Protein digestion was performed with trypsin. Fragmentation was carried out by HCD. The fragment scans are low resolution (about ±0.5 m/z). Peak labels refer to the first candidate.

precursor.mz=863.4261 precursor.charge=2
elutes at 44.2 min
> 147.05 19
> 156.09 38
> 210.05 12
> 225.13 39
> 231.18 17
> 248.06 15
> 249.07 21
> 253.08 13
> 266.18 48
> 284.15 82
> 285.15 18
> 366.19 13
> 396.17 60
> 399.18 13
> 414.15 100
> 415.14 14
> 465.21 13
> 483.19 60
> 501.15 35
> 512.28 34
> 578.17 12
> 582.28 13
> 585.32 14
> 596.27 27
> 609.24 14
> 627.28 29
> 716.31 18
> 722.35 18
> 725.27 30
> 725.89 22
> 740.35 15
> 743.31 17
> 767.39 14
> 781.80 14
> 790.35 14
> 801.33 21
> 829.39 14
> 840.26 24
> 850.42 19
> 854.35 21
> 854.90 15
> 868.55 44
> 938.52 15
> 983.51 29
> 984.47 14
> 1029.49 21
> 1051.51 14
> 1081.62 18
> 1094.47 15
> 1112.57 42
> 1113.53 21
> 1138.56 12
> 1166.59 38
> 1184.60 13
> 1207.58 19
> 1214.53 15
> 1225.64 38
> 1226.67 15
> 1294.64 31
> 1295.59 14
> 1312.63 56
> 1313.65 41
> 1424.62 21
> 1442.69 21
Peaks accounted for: 414.15 [b(3)+]; 284.15 [y(2)+]; 483.19 [b(4)-H2O+]; 396.17 [b(3)-H2O+]; 1312.63 [y(11)+]; 266.18 [y(2)-H2O+]; 868.55 [y(7)+]; 1112.57 [y(9)+]; 1313.65 [y(11)+ isotope]; 1225.64 [y(10)+]; 501.15 [b(4)+]; 512.28 [y(4)+]; 725.27 [y(12)++ or b(6)-H2O+]; 983.51 [y(8)+]; 627.28 [y(5)+]; 596.27 [b(5)-H2O+]; 840.26 [b(7)-H2O+]; 1442.69 [b(12)+]; 1113.53 [y(9)+ isotope]; 249.07 [a(2)+]; 854.35 [parent-H2O++]; 1424.62 [b(12)-H2O+]; 850.42 [y(7)-H2O+]; 1207.58 [y(10)-H2O+]; 147.05 [y(1)+]; 1081.62 [b(9)-H2O+]; 722.35 [y(6)-H2O+]; 743.31 [b(6)+]; 1226.67 [y(10)+ isotope]; 1214.53 [b(10)+]; 740.35 [y(6)+]; 984.47 [y(8)+ isotope]; 415.14 [b(3)+ isotope]; 609.24 [y(5)-H2O+]; 399.18 [y(3)+]
Proposed peptide: EFHSLEDKLDLDHK
How sure: confident, 99%
Formula: C76H116N20O26; Calculated mass: 1724.8370 Da; Intensity explained: 68%; Cleavages seen: 11 of 13; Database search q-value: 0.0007; Observed mass: 1724.838 Da; Specificity: one end was not made by the enzyme